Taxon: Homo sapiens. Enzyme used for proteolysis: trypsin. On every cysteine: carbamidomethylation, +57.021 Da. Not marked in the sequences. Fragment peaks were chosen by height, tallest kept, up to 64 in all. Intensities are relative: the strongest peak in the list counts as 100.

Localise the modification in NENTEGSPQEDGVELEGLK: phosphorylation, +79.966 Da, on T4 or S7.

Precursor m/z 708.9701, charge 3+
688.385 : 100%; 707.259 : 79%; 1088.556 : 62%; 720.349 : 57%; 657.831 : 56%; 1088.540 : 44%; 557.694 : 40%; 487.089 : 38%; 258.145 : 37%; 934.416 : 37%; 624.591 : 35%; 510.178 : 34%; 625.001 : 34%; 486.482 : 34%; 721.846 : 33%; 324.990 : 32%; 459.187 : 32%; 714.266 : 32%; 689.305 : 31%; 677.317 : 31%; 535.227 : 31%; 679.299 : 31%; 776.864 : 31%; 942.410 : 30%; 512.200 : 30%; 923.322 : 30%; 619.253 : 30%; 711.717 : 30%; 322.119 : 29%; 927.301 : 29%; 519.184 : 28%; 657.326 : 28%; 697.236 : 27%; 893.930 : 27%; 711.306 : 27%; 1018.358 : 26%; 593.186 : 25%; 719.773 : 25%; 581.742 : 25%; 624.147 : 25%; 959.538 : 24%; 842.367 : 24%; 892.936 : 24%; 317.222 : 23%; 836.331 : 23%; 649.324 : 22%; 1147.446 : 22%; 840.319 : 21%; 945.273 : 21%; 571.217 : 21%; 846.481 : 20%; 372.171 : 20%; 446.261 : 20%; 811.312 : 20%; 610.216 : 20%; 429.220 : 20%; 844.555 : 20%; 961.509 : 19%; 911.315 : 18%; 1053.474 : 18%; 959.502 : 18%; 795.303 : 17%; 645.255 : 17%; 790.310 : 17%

The site is S7, that is, NENTEGS(+79.97)PQEDGVELEGLK. b4 at 459.187 and b6 at 645.255 will fit S7 but will not fit T4.

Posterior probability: 98%
Peak annotations: 317.222 = y3; 446.261 = y4; 688.385 = y6; 959.502 = y9; 1088.540 = y10; 657.326 = y12^2; 459.187 = b4; 645.255 = b6; 720.349 = y14-H3PO4^2; 714.266 = b7-H3PO4; 811.312 = b8-H3PO4